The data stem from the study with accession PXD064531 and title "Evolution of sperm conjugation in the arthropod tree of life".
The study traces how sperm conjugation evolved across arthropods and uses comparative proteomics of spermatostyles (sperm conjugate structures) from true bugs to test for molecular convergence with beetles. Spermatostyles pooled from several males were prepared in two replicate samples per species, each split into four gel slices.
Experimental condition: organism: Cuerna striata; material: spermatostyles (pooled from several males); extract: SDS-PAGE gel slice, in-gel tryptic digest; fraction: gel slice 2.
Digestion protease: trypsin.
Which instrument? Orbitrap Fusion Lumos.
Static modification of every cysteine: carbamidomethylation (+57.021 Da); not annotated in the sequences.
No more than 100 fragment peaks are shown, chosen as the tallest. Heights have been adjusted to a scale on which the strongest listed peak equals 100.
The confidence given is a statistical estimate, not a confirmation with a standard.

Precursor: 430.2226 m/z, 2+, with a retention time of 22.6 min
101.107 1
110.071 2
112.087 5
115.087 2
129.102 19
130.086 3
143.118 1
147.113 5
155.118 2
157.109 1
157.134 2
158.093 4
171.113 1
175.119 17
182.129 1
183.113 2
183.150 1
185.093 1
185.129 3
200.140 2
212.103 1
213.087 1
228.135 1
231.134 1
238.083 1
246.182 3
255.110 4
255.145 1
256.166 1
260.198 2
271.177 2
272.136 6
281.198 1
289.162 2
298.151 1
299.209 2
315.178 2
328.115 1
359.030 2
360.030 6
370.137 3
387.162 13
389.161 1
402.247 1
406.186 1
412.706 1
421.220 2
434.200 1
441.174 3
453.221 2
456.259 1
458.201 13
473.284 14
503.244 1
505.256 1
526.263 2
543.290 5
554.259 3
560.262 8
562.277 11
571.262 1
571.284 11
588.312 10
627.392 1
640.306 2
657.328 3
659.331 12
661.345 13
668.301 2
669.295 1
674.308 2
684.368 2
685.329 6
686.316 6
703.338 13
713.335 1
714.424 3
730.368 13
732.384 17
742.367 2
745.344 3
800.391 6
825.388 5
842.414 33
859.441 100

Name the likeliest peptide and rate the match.
RDDALNR
How sure: almost certain

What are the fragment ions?
112.09 immonium R-NH3; 157.11 y1-H2O; 158.09 y1-NH3; 175.12 y1; 255.11 b2-NH3; 272.14 b2; 289.16 y2; 370.14 b3-NH3; 387.16 b3; 402.25 y3; 421.22 precursor-H2O^2; 441.17 b4-NH3; 456.26 y4-NH3; 458.20 b4; 473.28 y4; 543.29 a5; 554.26 b5-NH3; 571.28 b5; 588.31 y5; 668.30 b6-NH3; 685.33 b6; 686.32 y6-NH3; 703.34 y6; 859.44 precursor

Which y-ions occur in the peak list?
y1, y2, y3, y4, y5 and y6.